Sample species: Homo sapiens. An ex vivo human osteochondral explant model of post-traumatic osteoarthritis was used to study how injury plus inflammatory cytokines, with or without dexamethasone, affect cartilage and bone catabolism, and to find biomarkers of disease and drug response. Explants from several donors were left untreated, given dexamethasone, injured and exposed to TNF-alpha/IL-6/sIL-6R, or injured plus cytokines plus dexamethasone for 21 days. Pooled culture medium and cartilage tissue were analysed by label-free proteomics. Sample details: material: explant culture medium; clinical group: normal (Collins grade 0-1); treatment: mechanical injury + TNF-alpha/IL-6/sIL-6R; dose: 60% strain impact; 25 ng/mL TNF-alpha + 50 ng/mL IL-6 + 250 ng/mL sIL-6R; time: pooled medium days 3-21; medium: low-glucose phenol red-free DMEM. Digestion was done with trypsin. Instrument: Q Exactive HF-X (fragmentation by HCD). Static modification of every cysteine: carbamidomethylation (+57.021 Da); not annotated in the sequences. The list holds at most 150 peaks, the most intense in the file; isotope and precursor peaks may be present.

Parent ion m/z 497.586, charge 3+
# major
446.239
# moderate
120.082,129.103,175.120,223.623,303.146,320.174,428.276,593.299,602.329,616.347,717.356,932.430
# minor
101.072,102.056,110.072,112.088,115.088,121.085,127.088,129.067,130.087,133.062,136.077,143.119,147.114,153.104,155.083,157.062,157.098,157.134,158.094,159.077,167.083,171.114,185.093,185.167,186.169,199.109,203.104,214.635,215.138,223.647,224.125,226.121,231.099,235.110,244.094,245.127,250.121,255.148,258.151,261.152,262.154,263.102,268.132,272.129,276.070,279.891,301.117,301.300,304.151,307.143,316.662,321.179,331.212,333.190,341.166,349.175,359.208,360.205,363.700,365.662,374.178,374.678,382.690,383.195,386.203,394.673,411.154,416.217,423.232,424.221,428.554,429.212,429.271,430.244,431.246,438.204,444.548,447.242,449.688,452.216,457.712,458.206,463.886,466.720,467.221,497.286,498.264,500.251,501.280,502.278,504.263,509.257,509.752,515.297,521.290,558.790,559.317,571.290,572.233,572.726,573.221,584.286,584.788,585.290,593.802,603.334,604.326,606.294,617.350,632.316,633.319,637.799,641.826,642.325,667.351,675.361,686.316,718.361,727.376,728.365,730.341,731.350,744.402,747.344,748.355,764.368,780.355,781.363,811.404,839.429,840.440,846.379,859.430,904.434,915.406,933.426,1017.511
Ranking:
1. YRPSQDQGLP(+15.99)ASR (prob. 90%)
Chemical formula: C62H99N21O22
Intensity explained: 49%
Bonds covered: 10 of 12
Identified fragments: {"101.072": "imm. Q", "112.088": "imm. R-17", "136.077": "imm. Y", "143.119": "GL-28 internal", "157.098": "PS-28 internal", "158.094": "y1-17", "159.077": "AS internal", "167.083": "PS-18 internal", "171.114": "GL internal", "175.120": "y1", "185.093": "PS internal", "223.623": "y4^2+", "224.125": "y4^2+ isotope", "244.094": "QD internal", "245.127": "y2-17", "262.154": "y2", "301.117": "DQG internal", "303.146": "b2-17", "304.151": "b2-17 isotope", "316.662": "b5^2+", "320.174": "b2", "321.179": "b2 isotope", "333.190": "y3", "363.700": "y7-18^2+", "365.662": "b6-17^2+", "374.178": "b6^2+", "374.678": "b6^2+ isotope", "429.212": "y4-17", "438.204": "b7^2+", "446.239": "y4", "447.242": "y4 isotope", "457.712": "b8-18^2+", "458.206": "b8-17^2+", "466.720": "b8^2+", "467.221": "b8^2+ isotope", "504.263": "b4", "559.317": "y5", "604.326": "a5", "606.294": "b11-18^2+", "616.347": "y6", "617.350": "y6 isotope", "632.316": "b5", "633.319": "b5 isotope", "727.376": "y7-17", "744.402": "y7", "747.344": "b6", "859.430": "y8", "904.434": "a8", "915.406": "b8-17", "932.430": "b8", "933.426": "b8 isotope"}